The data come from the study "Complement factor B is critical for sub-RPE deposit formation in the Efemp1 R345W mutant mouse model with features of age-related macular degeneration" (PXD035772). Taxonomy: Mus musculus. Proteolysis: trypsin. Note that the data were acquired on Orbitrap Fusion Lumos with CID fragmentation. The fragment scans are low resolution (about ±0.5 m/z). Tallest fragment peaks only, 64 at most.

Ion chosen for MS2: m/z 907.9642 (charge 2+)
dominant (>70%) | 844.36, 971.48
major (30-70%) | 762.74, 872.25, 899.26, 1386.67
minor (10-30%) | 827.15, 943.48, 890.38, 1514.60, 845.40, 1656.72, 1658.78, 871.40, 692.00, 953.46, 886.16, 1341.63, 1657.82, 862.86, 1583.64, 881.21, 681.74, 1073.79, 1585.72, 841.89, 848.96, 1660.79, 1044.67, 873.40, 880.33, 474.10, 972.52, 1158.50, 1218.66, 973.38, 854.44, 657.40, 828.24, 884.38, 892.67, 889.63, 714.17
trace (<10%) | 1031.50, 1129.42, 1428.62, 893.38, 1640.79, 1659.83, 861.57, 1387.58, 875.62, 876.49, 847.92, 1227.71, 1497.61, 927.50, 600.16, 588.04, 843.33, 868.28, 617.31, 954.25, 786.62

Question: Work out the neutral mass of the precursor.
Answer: In daltons, 1813.914, from (m/z − 1.00728) × 2.

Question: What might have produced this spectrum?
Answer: [+229.1629]-AQGGGGGGTVPSGELEGR
Confidence: 0.99

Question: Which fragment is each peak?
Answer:
474.10 y(4)
844.36 y(8)
943.48 y(9)
1158.50 y(12)
1386.67 y(16)
1514.60 y(17)
600.16 b(5)
657.40 b(6)
872.25 b(9)
971.48 b(10)
1341.63 b(14)
1583.64 b(16)
1640.79 b(17)
1497.61 y(17)-17
854.44 b(9)-18
953.46 b(10)-18
899.26 p-18(2+)
845.40 y(8) M+1
873.40 b(9) M+1
972.52 b(10) M+1
1387.58 y(16) M+1

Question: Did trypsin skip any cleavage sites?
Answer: No, none.